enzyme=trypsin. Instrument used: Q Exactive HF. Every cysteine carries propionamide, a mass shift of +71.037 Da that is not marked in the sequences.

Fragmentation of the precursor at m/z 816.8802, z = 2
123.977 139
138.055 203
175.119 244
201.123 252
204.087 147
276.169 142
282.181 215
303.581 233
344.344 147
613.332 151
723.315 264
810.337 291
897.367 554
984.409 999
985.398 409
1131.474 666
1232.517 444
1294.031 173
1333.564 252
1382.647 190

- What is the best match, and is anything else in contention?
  {"LSVTTFSSSGSCETR": "secure, 99%"}

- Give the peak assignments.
    175.119 y1
  201.123 b2
  276.169 y2
  282.181 b3-H2O
  723.315 y6
  810.337 y7
  897.367 y8
  984.409 y9
  1131.474 y10
  1232.517 y11
  1333.564 y12

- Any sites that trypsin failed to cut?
  Missed sites: 0.

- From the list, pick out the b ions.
  b2.